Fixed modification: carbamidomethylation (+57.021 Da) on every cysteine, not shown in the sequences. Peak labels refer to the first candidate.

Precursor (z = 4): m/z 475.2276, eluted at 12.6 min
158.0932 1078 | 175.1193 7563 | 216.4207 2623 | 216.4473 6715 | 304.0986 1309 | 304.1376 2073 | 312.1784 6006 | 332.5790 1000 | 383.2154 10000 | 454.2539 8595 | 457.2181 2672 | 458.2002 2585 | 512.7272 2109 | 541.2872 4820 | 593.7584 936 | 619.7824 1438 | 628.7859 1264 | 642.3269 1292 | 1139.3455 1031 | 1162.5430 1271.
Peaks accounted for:
175.1193	y1 +R
312.1784	y2 +H
383.2154	y3 +A
454.2539	y4 +A
541.2872	y5 +S
642.3269	y6 +T
457.2181	b5
628.7859	b12^2
158.0932	y1-17
512.7272	b10-18^2
619.7824	b12-18^2
458.2002	internal ADRD
ID: EGGGRADRDQVDTSAAHR - 0.90
Modifications: none; Formula: C73H120N30O30; Monoisotopic mass: 1896.8787 Da; Error: +1.4 ppm; Explained intensity: 74%; From protein: Dystonin (DST, A0AAA9SCC2); Location: 4077-4094; Neutral mass: 1896.881 Da; Order not fixed by the main ion series: E1-R5, A6-D12

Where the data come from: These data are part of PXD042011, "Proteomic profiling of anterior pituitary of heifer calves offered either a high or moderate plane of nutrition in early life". The sample under study is from Bos taurus. Recorded for this sample: material: anterior pituitary; time: 21 weeks of age. The proteins had been digested by trypsin. MS2 spectra: HCD, acquired on Q Exactive HF.